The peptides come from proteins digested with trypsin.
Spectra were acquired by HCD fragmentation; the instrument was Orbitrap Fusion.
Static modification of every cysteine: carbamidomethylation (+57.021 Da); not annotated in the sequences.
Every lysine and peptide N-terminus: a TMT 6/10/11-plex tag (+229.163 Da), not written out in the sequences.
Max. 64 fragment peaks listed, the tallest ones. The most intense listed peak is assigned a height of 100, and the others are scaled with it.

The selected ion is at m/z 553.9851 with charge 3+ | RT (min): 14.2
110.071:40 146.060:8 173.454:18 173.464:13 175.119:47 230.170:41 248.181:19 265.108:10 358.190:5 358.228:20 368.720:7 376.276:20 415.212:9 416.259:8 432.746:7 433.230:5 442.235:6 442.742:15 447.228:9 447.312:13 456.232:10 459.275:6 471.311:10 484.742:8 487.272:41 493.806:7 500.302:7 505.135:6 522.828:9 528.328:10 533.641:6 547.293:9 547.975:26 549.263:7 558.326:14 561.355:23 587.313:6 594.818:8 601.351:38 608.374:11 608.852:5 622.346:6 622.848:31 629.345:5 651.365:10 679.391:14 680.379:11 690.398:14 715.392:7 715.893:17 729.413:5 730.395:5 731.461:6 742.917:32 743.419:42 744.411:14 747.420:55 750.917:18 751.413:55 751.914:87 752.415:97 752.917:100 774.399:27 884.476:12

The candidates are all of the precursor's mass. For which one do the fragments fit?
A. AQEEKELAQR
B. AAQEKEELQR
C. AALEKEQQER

AAQEKEELQR, listed as B.

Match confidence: secure, 99%
Fragment ions: 175.119 y1 | 743.419 b9²⁺ | 230.170 whole tag | 601.351 a4 | 622.848 b7²⁺ | 558.326 b6²⁺ | 679.391 b8²⁺ | 680.379 y9²⁺ | 416.259 y3 | 500.302 b3 | 493.806 b5²⁺ | 629.345 b4